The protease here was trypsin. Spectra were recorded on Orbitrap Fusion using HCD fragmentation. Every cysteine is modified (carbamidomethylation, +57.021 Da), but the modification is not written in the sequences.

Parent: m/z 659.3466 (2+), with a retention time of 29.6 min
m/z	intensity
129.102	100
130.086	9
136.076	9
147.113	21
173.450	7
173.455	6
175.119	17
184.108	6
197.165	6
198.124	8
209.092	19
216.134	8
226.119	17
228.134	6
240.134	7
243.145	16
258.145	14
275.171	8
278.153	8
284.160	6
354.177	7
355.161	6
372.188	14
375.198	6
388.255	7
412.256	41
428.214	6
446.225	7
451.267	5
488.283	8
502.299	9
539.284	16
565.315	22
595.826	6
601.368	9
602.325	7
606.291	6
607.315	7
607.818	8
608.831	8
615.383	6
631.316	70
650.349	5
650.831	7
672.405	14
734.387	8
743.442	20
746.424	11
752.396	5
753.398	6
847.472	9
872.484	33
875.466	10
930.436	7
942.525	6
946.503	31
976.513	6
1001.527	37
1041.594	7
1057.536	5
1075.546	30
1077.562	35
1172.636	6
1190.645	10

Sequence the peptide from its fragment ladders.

A precursor at m/z 659.3466 with charge 2+ means a neutral mass of 1316.679 Da.

The y-ion series, read from the C-terminus, with a start of 19.018 (water plus a proton):
y1 147.113: +128.095 = K
y2 275.171: +128.058 = Q
y3 388.255: +113.084 = L/I
y4 502.299: +114.044 = N
y5 615.383: +113.084 = L/I
y6 746.424: +131.041 = M
y7 875.466: +129.042 = E
y8 946.503: +71.037 = A
y9 1075.546: +129.043 = E
End of the y ladder to MH+: 242.14 = a gap consistent with E + L/I, or K + N

b ladder from the N-terminus, baseline proton = 1.007:
b2 243.145: +242.138 = a gap consistent with E + L/I, or K + N
b3 372.188: +129.043 = E
b ion 930.436: +558.248 = a stretch of undetermined residues
From the final b ion to the whole peptide (MH+ minus water): 369.24 = a stretch of undetermined residues

These singly charged ions give only part of the sequence: <242.138>EAEMLNLQK. I and L are not distinguished.

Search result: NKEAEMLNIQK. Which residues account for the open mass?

NK accounts for the 242.138 gap (calc. 242.138).
Peptide mass: 1316.676 Da (calculated).

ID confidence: 99%
Peak assignments: 147.113 is y1 | 275.171 is y2 | 388.255 is y3 | 502.299 is y4 | 615.383 is y5 | 746.424 is y6 | 875.466 is y7 | 946.503 is y8 | 1075.546 is y9 | 602.325 is y10²⁺ | 243.145 is b2 | 372.188 is b3 | 930.436 is b8 | 129.102 is y1-H2O | 130.086 is y1-NH3 | 258.145 is y2-NH3 | 1057.536 is y9-H2O | 226.119 is b2-NH3 | 354.177 is b3-H2O | 355.161 is b3-NH3 | 650.831 is parent-NH3²⁺
Probably co-isolated: KITELKNDVMK/2 at m/z 659.87, with 278.153 is y2 | 606.291 is y5 | 734.387 is y6 | 847.472 is y7 | 942.525 is b8 | 976.513 is y8 | 1041.594 is b9 | 1077.562 is y9 | 1172.636 is b10 | 1190.645 is y10